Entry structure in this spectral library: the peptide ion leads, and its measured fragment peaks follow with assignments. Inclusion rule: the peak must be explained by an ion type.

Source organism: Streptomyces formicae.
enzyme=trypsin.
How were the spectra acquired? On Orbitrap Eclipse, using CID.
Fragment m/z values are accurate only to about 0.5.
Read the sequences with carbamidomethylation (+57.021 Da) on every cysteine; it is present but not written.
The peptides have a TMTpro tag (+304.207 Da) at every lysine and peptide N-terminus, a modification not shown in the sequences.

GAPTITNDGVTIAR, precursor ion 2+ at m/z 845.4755
'362.23' '129' "b1"
'405.28' '118' "a2"
'433.26' '312' "b2"
'616.39' '1000' "y6"
'617.39' '90' "y6 13C"
'631.37' '74' "b4"
'744.46' '147' "b5"
'827.51' '307' "b6-H2O"
'836.51' '176' "precursor-H2O^2"
'946.49' '131' "y9"
'1059.62' '75' "y10"
'1074.60' '891' "b8"
'1075.57' '72' "b8 13C"
'1230.68' '75' "b10"
'1257.72' '878' "y12"
'1258.69' '191' "y12 13C"
'1328.74' '122' "y13"
'1515.84' '79' "b13"
Match probability: 0.99

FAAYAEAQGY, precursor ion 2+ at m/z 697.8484
'349.09' '107' "y3-H2O"
'367.10' '273' "y3"
'421.19' '118' "y4-NH3"
'438.21' '277' "y4"
'452.25' '109' "b1"
'523.33' '128' "b2"
'567.28' '202' "y5"
'594.36' '296' "b3"
'638.26' '229' "y6"
'688.92' '948' "precursor-H2O^2"
'757.47' '609' "b4"
'801.28' '149' "y7"
'828.49' '609' "b5"
'957.49' '1000' "b6"
'958.45' '160' "b6 13C"
'1028.54' '962' "b7"
'1029.56' '131' "b7 13C"
'1156.58' '102' "b8"
Match probability: 0.99

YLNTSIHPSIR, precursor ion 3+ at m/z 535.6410
'305.21' '269' "y5^2"
'433.24' '209' "b5-H2O^2"
'472.31' '1000' "y4"
'473.24' '419' "y4 13C"
'513.23' '285' "y9^2"
'530.01' '373' "precursor-H2O^3"
'567.35' '401' "b7^2"
'581.34' '153' "b2"
'609.39' '440' "y5"
'695.38' '160' "b3"
'883.47' '143' "b5"
'910.52' '165' "y8"
'996.61' '290' "b6"
'997.61' '215' "b6 13C"
Match probability: 0.98

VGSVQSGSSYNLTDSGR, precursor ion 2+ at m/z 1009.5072
'319.18' '225' "y3"
'376.32' '95' "a1"
'404.29' '273' "b1"
'548.39' '180' "b3"
'647.46' '237' "b4"
'762.45' '145' "y7"
'775.53' '285' "b5"
'862.58' '196' "b6"
'919.61' '122' "b7"
'925.45' '137' "y8"
'1000.44' '126' "precursor-H2O^2"
'1093.61' '94' "b9"
'1099.54' '106' "y10"
'1156.51' '252' "y11"
'1243.58' '420' "y12"
'1256.70' '116' "b10"
'1354.59' '153' "y13-NH3"
'1370.76' '136' "b11"
'1371.62' '438' "y13"
'1470.70' '168' "y14"
'1483.80' '183' "b12"
'1557.75' '140' "y15"
'1614.79' '1000' "y16"
'1615.77' '165' "y16 13C"
'1699.88' '746' "b14"
'1700.84' '134' "b14 13C"
'1843.91' '96' "b16"
Match probability: 0.99